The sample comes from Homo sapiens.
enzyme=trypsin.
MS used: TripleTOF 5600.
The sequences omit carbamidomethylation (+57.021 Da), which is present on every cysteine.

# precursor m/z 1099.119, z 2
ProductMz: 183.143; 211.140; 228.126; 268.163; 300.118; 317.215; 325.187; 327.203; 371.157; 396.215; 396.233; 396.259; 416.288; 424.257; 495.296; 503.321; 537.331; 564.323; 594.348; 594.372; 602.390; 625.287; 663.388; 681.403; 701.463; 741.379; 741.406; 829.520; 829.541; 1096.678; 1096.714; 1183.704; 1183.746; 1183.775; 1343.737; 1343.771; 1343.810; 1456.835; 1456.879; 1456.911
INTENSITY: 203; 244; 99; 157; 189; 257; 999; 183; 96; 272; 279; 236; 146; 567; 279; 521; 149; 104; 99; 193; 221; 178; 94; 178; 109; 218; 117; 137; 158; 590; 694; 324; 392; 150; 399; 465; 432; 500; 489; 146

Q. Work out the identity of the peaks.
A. {"317.215": "y3 +GIK", "416.288": "y4 +V", "503.321": "y5 +S", "602.390": "y6 +V", "701.463": "y7 +V", "829.520": "y8 +Q", "1096.678": "y11 +PGI", "1183.704": "y12 +S", "1343.737": "y13 +C", "1456.835": "y14 +L", "741.379": "b7", "300.118": "b3-H2O", "625.287": "b6-NH3", "325.187": "int. PLN", "327.203": "int. LNV", "424.257": "int. PLNV", "495.296": "int. PGIQV"}

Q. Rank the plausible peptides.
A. DTTPLNVLCSPGIQVVSVGIK (secure, 99%)

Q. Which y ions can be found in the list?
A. y3, y4, y5, y6, y7, y8, y11, y12, y13 and y14.

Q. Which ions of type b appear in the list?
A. b7.